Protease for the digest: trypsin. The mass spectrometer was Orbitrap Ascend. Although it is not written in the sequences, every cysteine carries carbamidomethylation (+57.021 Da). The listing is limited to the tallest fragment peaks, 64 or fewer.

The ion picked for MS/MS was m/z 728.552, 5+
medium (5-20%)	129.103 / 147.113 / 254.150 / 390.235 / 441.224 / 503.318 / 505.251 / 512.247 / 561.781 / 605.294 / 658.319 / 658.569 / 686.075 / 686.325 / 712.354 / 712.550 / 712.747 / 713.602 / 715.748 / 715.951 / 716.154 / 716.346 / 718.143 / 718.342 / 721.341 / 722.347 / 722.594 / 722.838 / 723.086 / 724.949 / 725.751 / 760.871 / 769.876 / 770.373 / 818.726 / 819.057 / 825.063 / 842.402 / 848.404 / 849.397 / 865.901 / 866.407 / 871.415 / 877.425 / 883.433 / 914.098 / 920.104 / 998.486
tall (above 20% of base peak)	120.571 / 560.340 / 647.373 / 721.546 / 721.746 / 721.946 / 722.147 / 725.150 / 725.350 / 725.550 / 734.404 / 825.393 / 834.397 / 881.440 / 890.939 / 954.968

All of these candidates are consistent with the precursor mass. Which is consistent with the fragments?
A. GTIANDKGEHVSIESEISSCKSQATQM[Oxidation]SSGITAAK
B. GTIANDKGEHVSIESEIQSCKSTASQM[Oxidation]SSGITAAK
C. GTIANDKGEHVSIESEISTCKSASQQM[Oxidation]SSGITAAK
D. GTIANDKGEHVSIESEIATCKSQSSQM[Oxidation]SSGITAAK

The answer is GTIANDKGEHVSIESEIQSCKSTASQM[Oxidation]SSGITAAK, option B. Counting the matched b and y ions gives 17 for A, 21 for B, 17 for C and 18 for D.

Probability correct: 0.99
Ion assignments:
mz,ion
129.103,y1-H2O
147.113,y1
254.150,b3-H2O
390.235,y4
441.224,y9(2+)
503.318,y5
505.251,y10(2+)
512.247,b10(2+)
560.340,y6
561.781,b11(2+)
605.294,b12(2+)
647.373,y7
715.748,precursor-CH4SO(5+)
715.951,precursor-CH4SO(5+) M+1
716.154,precursor-CH4SO(5+) M+2
724.949,precursor-H2O(5+)
725.150,precursor-NH3(5+)
725.350,precursor-NH3(5+) M+1
725.550,precursor-NH3(5+) M+2
725.751,precursor-NH3(5+) M+3
734.404,y8
760.871,b15-H2O(2+)
769.876,b15(2+)
770.373,b15(2+) M+1
825.393,b16-H2O(2+)
834.397,b16(2+)
848.404,b24(3+)
865.901,y17(2+)
866.407,y17(2+) M+1
877.425,b25(3+)
881.440,y9
890.939,b17(2+)
920.104,b26(3+)
954.968,b18(2+)
998.486,b19(2+)